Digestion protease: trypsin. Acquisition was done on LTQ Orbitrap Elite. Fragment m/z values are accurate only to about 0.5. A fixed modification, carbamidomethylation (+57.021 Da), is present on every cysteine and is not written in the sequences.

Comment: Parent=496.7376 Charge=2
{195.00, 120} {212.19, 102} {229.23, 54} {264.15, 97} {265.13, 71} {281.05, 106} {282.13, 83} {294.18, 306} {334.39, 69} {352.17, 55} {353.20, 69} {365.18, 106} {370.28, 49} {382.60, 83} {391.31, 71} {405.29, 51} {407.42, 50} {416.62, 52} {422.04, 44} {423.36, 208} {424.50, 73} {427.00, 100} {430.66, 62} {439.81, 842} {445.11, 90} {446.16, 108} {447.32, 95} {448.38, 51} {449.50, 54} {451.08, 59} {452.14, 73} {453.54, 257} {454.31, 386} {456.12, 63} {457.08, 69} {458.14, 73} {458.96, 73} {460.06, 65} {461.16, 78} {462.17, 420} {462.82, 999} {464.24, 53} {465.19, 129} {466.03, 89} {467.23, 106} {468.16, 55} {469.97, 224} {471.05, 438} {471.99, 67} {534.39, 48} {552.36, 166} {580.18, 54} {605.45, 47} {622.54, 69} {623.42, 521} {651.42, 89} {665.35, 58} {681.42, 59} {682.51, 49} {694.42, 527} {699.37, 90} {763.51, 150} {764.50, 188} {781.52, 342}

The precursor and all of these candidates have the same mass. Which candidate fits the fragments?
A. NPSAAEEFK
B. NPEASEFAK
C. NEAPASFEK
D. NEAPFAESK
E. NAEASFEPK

A

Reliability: 0.99
Ions assigned:
| m/z | ion |
|---|---|
| 294.18 | y2 |
| 423.36 | y3 |
| 552.36 | y4 |
| 623.42 | y5 |
| 694.42 | y6 |
| 781.52 | y7 |
| 391.31 | y7^2 |
| 439.81 | y8^2 |
| 212.19 | b2 |
| 370.28 | b4 |
| 699.37 | b7 |
| 405.29 | y3-H2O |
| 534.39 | y4-H2O |
| 605.45 | y5-H2O |
| 352.17 | b4-H2O |
| 353.20 | b4-NH3 |
| 681.42 | b7-H2O |
| 424.50 | y3 isotope |